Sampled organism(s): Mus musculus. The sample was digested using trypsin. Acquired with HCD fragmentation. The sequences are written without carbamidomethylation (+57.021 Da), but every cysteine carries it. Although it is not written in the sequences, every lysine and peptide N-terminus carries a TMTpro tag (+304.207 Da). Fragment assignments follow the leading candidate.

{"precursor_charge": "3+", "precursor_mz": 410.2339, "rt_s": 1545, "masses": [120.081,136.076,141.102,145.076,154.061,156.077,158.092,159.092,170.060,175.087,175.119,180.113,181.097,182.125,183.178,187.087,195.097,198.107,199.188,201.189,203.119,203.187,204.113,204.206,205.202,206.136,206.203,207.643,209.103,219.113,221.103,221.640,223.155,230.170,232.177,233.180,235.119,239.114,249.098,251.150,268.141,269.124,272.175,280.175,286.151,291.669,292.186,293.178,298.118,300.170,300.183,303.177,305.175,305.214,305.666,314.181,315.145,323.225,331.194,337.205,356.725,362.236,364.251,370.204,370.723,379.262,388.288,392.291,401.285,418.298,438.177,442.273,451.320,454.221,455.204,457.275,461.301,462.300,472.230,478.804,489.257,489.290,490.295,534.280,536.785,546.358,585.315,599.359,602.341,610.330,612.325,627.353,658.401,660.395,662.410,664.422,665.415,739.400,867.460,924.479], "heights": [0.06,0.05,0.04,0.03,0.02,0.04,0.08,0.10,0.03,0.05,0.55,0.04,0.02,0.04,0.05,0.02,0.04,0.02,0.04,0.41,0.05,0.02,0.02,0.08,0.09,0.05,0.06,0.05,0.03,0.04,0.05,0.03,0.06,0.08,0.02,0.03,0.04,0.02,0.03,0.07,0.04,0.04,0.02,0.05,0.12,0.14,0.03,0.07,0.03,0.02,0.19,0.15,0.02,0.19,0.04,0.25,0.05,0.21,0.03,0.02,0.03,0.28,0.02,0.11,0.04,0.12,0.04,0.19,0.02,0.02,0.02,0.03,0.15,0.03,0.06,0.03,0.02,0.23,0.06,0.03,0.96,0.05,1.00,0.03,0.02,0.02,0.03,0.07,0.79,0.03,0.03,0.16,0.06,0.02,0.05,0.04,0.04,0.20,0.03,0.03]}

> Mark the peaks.
b2 = 490.295, y3 = 489.257, y4 = 602.341, y1 = 175.119, b1 = 362.236, b3(2+) = 314.181, a2 = 462.300, y5 = 739.400, intact tag = 305.214, b3 = 627.353, y2 = 303.177, y2-NH3 = 286.151, y5(2+) = 370.204, imm. W = 159.092, y1-NH3 = 158.092, a3 = 599.359, internal HL = 251.150, y3-NH3 = 472.230, internal HL-CO = 223.155, internal WQ = 315.145, b4(2+) = 370.723, b3-NH3(2+) = 305.666, y6 = 867.460, y4-NH3 = 585.315, b3-NH3 = 610.330, internal LW-CO = 272.175, internal LW = 300.170, b3-H2O(2+) = 305.175

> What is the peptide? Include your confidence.
GQHLWQR (0.99)

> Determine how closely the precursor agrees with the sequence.
Compared with the calculated m/z (410.2339), the error amounts to +0.1 ppm.

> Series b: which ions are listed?
b1, b2, b3 and b4.

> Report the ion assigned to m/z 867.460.
The annotation at m/z 867.460 is y6, which stands for the last 6 residues (QHLWQR), charge 1+.

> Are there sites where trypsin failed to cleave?
Missed cleavages: none.